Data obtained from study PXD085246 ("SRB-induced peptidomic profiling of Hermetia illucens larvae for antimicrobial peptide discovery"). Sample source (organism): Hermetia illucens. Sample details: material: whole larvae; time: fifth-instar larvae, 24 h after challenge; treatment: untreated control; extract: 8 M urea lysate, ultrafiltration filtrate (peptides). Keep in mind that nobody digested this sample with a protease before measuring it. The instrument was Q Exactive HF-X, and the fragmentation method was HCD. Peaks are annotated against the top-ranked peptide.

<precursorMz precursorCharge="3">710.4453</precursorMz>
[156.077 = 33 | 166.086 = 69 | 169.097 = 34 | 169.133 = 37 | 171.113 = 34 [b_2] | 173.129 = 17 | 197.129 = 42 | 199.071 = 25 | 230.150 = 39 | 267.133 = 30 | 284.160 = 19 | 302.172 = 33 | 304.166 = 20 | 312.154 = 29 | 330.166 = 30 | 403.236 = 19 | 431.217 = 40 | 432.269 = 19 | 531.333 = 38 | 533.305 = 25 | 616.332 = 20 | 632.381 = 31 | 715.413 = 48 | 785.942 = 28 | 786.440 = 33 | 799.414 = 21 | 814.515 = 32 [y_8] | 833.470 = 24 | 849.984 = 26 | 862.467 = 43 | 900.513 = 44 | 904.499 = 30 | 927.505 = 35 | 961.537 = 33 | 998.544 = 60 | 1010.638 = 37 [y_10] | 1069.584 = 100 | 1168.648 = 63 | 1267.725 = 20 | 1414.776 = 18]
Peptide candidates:
1. VAAPVVAAKAVAAPVVAARSVLV, probability 0.60
2. something unlisted, probability 0.40